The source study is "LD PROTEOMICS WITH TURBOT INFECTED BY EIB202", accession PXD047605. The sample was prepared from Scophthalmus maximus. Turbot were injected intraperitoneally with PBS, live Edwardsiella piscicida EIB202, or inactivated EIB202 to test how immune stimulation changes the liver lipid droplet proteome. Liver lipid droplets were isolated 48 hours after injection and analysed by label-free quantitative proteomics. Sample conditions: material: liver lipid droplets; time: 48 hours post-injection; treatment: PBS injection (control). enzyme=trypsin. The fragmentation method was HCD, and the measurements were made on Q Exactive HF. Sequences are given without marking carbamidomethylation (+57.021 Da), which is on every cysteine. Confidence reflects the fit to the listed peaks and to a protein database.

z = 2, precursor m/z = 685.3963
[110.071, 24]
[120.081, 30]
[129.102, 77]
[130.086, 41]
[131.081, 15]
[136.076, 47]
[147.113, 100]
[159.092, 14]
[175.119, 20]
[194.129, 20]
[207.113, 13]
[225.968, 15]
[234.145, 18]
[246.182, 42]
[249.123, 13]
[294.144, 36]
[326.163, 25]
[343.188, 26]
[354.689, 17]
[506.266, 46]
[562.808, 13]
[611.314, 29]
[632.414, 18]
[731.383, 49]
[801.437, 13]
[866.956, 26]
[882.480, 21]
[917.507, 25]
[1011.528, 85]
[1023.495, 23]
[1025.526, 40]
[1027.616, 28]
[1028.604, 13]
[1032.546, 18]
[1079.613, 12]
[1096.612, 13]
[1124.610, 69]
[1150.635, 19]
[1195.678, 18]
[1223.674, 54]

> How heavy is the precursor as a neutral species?
1368.778 Da; that is (m/z − 1.00728) times 2.

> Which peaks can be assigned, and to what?
y1-18 129.102
y1-17 130.086
y1 147.113
imm. W 159.092
y2 246.182
b2-17 326.163
b2 343.188
b8(2+) 506.266
b9(2+) 562.808
b7 882.480
b8 1011.528
a9 1096.612
b9 1124.610
a10 1195.678
b10 1223.674

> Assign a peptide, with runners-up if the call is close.
#1 WRPVETLELVK [high, 99%]
Looks chimeric with: ERPDLPPVQYEPVLCSR [z=3] - y1 175.119, b5 611.314, y6 731.383, y8 1023.495, b9 1032.546